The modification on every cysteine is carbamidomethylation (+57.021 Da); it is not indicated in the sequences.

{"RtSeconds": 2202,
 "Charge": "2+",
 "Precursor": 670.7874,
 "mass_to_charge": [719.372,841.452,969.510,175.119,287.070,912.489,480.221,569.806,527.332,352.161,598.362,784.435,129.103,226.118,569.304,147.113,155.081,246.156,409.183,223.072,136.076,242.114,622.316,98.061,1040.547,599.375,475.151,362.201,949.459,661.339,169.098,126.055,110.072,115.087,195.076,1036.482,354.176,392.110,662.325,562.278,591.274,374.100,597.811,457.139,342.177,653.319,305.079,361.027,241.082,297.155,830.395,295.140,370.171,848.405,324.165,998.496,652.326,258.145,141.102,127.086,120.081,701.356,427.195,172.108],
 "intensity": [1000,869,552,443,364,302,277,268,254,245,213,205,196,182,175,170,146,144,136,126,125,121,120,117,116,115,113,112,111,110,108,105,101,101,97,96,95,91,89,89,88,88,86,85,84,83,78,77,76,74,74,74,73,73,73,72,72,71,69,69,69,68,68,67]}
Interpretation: [Acetyl]-M[Oxidation]DSTEPPYSQK
How sure: highly likely, 85%
Backbone bonds with an ion: 7 of 10; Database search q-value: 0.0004; Protein match: Elongation factor 1-alpha 1 (Eef1a1, P10126); Order not shown by the fragments: M1-D2, P7-Y8, S9-Q10
Identified fragments: y1 at 147.113 | y3 at 362.201 | y5 at 622.316 | y6 at 719.372 | y7 at 848.405 | y8 at 949.459 | y9 at 1036.482 | b2 at 305.079 | b3 at 392.110 | y1-H2O at 129.103 | y2-NH3 at 258.145 | y6-H2O at 701.356 | y7-H2O at 830.395 | b2-CH4SO at 241.082 | b2-H2O at 287.070 | b3-H2O at 374.100 | b4-H2O at 475.151 | imm. Y at 136.076

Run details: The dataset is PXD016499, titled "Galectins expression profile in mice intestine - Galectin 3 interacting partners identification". Organism(s): Mus musculus. Sample details: strain: C57BL/6; material: jejunum enterocytes. Cleaved with trypsin. Fragmentation mode: HCD.